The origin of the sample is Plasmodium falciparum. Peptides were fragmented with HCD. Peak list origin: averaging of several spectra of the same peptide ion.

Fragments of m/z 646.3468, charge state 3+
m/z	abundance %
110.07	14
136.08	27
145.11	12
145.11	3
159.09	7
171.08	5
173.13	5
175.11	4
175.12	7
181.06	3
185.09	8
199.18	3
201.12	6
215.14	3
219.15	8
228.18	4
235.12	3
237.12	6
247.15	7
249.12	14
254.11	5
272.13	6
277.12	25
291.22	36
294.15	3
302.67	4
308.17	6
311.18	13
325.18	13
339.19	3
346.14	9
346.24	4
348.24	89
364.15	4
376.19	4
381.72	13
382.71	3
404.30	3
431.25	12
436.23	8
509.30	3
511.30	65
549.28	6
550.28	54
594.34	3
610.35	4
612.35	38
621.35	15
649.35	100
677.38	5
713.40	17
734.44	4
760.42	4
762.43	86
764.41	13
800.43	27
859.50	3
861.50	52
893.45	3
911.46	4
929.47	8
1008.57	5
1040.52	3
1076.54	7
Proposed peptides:
1. [iTRAQ4plex]-YQNVLVFESTTYGK[iTRAQ4plex] - firm
PTMs: an iTRAQ 4-plex tag on the N-terminus and an iTRAQ 4-plex tag on K14
Formula: C84[13C]6H137N19[15N]2O26
Calculated monoisotopic mass: 1936.0186 Da
Explained intensity: 78%
Cleavages seen: 13 of 13
Fragment annotation: [(291.22, "y(1)+ +K[iTRAQ4plex]"), (348.24, "y(2)+ +G"), (511.30, "y(3)+ +Y"), (612.35, "y(4)+ +T"), (713.40, "y(5)+ +T"), (800.43, "y(6)+ +S"), (929.47, "y(7)+ +E"), (1076.54, "y(8)+ +F"), (308.17, "b(1)+ +[iTRAQ4plex]-Y"), (436.23, "b(2)+ +Q"), (550.28, "b(3)+ +N"), (649.35, "b(4)+ +V"), (762.43, "b(5)+ +L"), (861.50, "b(6)+ +V"), (1008.57, "b(7)+ +F"), (594.34, "y(4)-H2O+"), (911.46, "y(7)-H2O+"), (621.35, "a(4)+"), (734.44, "a(5)+"), (219.15, "internal-VF-CO"), (247.15, "internal-VF"), (249.12, "internal-FE-CO"), (277.12, "internal-FE"), (346.14, "internal-FES-H2O"), (364.15, "internal-FES"), (376.19, "internal-VFE"), (136.08, "immonium Y"), (145.11, "tag ion")]